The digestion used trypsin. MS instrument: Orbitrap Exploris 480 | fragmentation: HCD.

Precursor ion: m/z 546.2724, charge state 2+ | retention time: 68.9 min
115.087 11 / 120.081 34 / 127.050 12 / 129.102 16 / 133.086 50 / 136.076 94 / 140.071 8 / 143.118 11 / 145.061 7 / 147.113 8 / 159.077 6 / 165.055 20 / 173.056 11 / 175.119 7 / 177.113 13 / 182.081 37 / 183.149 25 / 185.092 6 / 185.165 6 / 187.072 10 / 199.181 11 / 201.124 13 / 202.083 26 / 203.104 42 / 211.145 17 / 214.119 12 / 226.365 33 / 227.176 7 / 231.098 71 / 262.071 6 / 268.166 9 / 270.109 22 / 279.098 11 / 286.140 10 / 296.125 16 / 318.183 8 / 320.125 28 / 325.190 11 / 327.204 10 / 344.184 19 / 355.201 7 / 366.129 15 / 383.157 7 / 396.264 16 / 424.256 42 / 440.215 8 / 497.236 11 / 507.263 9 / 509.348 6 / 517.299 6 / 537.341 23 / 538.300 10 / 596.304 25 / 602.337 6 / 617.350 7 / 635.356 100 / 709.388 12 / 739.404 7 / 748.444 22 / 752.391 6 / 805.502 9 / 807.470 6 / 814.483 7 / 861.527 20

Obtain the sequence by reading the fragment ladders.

Charge 2+ and m/z 546.2724 put the neutral mass of the precursor at 1090.530 Da.

y ions read from the C-terminal end; the starting point is water plus a proton (19.018):
y1 182.081: +163.063 = Y
y2 296.125: +114.044 = N
y3 383.157: +87.032 = S
From the last y ion to the whole peptide (MH+): 708.38 = a gap (residues unknown)

b ladder (N-terminus first), start = proton (1.007):
b2 173.056: +172.049 = tentatively D + G, order unknown
b3 270.109: +97.053 = P
b5 440.215: +170.106 = tentatively A + V, or G + L/I, order unknown
b6 497.236: +57.021 = G
b7 596.304: +99.068 = V
b8 709.388: +113.084 = L/I
MH+ less water exceeds the last b ion by 364.14, corresponding to a gap (residues unknown)

That gives [172.049 Da]P[170.106 Da]GVLSNY; these steps do not settle the rest. Read L as L or I.

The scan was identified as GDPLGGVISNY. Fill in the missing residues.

172.049 = GD (calculated 172.048)
170.106 = LG (calculated 170.106)
Its calculated mass is 1090.529 Da, and the precursor gives 1090.530.

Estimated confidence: 99%
Assignments:
  182.081 y1
  296.125 y2
  383.157 y3
  173.056 b2
  270.109 b3
  440.215 b5
  497.236 b6
  596.304 b7
  709.388 b8
  279.098 y2-NH3
  366.129 y3-NH3
  145.061 a2
  214.119 GGV internal
  268.166 PLG internal
  325.190 PLGG internal
  327.204 LGGV internal
  424.256 PLGGV internal
  537.341 PLGGVI internal
  136.076 Imm-Y